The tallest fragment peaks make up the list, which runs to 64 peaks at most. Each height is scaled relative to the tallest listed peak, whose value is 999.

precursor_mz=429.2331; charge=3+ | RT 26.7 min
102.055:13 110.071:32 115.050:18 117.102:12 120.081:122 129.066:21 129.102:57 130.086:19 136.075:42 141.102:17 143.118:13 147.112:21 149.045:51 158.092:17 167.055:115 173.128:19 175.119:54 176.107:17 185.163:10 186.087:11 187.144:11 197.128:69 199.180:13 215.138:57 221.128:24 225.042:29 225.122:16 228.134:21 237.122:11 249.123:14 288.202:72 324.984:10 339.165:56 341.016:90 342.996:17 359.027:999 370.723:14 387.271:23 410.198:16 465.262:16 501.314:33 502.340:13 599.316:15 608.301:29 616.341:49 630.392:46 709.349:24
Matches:
1. EINAK[GG]DNVLR (prob. 99%)
Chemical formula: C53H92N18O19; Calculated monoisotopic mass: 1284.6786 Da; Mass error: -0.9 ppm; Matched intensity: 17%; Bonds covered: 6 of 9; Order not shown by the fragments: E1-N3, A4-K5
Fragment assignments: [(288.202, "y2"), (215.138, "a2"), (339.165, "b3-H2O"), (175.119, "y1"), (616.341, "y5"), (501.314, "y4"), (387.271, "y3"), (158.092, "y1-NH3"), (225.122, "b2-H2O"), (465.262, "y7++"), (599.316, "y5-NH3"), (102.055, "a1")]

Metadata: Species sampled: Arabidopsis thaliana. The sample: material: seedling; treatment: dexamethasone (DEX); dose: 10 uM; time: 6 h; medium: Murashige and Skoog medium; extract: ubiquitin remnant (K-ε-GG) peptide immunoprecipitation. Proteolysis: trypsin. The instrument was Q Exactive Plus, and the fragmentation method was HCD.